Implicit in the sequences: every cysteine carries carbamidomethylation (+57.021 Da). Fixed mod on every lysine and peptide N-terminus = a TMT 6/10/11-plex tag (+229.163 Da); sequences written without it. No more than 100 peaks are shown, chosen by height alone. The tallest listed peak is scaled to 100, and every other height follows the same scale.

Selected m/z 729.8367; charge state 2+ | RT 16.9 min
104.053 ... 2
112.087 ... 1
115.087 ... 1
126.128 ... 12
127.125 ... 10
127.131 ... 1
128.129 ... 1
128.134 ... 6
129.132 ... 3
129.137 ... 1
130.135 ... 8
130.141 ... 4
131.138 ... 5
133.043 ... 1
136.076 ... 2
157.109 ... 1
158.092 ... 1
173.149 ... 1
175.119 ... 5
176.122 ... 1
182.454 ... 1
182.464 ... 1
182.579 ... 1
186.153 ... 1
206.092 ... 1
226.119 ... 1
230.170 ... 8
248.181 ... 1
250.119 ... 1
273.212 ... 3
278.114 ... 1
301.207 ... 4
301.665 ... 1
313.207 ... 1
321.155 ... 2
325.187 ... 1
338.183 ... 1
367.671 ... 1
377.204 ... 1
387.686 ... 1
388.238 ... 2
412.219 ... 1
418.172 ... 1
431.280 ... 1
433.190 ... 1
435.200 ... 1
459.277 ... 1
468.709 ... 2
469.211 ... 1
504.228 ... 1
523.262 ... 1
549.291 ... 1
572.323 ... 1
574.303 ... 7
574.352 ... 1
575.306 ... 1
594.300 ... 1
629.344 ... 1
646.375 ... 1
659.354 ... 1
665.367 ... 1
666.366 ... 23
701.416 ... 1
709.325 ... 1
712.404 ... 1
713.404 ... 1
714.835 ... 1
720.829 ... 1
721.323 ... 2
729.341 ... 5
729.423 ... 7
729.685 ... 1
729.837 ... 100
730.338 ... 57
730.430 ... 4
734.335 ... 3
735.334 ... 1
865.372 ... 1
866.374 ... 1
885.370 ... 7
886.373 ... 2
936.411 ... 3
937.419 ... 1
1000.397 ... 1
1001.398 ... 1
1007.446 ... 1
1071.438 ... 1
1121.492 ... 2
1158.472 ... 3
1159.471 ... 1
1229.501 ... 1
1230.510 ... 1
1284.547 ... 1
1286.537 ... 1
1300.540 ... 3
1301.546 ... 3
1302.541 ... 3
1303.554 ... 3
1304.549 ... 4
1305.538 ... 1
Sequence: ASADCMAANYR
How sure: very strong
Also possible: none
Modifications: only the fixed ones | Precursor error: -0.4 ppm | Residues whose order the peaks leave open: none
Explained peaks: 175.119 y1, 338.183 y2, 523.262 y4, 594.300 y5, 885.370 y7, 1000.397 y8, 1071.438 y9, 1158.472 y10, 301.207 b1, 388.238 b2, 459.277 b3, 574.303 b4, 734.335 b5, 865.372 b6, 936.411 b7, 1007.446 b8, 1121.492 b9, 1284.547 b10, 157.109 y1-H2O, 158.092 y1-NH3, 321.155 y2-NH3, 435.200 y3-NH3, 273.212 a1, 431.280 a3, 720.829 precursor-H2O++, 721.323 precursor-NH3++, 729.837 precursor++, 250.119 internal NY-CO, 278.114 internal NY, 104.053 imm(M), 112.087 imm(R-NH3), 133.043 imm(C(cam)), 136.076 imm(Y), 230.170 intact tag, 126.128 reporter ion, 127.125 reporter ion, 127.131 reporter ion, 128.129 reporter ion, 128.134 reporter ion, 129.132 reporter ion, 129.137 reporter ion, 130.135 reporter ion, 130.141 reporter ion, 131.138 reporter ion, 176.122 y1 isotope, 575.306 b4 isotope, 730.338 precursor++ isotope, 735.334 b5 isotope, 866.374 b6 isotope, 886.373 y7 isotope, 937.419 b7 isotope, 1001.398 y8 isotope, 1159.471 y10 isotope

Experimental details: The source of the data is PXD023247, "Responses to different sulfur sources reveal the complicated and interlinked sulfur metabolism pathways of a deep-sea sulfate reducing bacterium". The sample comes from Oceanidesulfovibrio marinus. Sample conditions: run type: fraction series; strain: CS1; material: cells. Proteolysis: trypsin. Spectra were recorded on Q Exactive Plus using HCD fragmentation.